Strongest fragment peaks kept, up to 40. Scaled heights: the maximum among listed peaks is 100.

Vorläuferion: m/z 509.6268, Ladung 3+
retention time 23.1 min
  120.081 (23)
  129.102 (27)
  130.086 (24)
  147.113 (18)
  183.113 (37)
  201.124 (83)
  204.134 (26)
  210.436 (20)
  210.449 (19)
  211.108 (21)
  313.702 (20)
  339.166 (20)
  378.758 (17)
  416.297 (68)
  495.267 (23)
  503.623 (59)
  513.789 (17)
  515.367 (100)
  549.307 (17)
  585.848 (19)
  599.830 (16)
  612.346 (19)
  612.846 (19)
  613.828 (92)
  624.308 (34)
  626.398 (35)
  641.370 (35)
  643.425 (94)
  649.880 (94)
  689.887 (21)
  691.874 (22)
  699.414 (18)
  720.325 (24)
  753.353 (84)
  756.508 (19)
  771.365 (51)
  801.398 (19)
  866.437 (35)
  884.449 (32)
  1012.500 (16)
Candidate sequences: {"EVQREELQVLRK": "confident, 99%"}
Modified residues: none
Elemental formula: C65H115N21O21
Calculated mass: 1525.8576 Da
Mass error: +0.6 ppm
Bond coverage: 8 of 11
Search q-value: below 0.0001
Source protein: Membrane protein involved in colicin uptake (H16_A1430, Q0KBQ6)
Protein positions: 110-121
Stretches of unproven order: R4-E6, L10-R11
Peak annotations: 129.10 -> y1-H2O, 130.09 -> y1-NH3, 147.11 -> y1, 201.12 -> a2, 211.11 -> b2-H2O, 313.70 -> y5-NH3^2, 339.17 -> b3-H2O, 378.76 -> y6^2, 416.30 -> y3, 495.27 -> b4-H2O, 503.62 -> parent-H2O^3, 515.37 -> y4, 585.85 -> y9^2, 624.31 -> b5-H2O, 626.40 -> y5-NH3, 641.37 -> y10-NH3^2, 643.43 -> y5, 649.88 -> y10^2, 699.41 -> y11^2, 753.35 -> b6-H2O, 756.51 -> y6, 771.37 -> b6, 866.44 -> b7-H2O, 884.45 -> b7, 1012.50 -> b8

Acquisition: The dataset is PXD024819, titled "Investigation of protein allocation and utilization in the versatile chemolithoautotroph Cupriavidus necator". The sample was sourced from Cupriavidus necator H16. Bead-beating lysis in urea/TEAB, DTT reduction, chloroacetamide alkylation, Lys-C and trypsin digestion, SPE cleanup; nanoLC C18 (50 cm) 90 min gradient on Q Exactive HF, data-dependent top-8 acquisition, label-free. The sample: strain: H16 (DSM 428); genome: GCA_000009285.2; material: whole cells; setting: chemostat steady state; medium: minimal medium, ammonium limitation (fructose carbon source); dilution rate: 0.20 per hour. Protease for the digest: trypsin. Tandem mass spectra were obtained on Q Exactive HF by means of HCD fragmentation.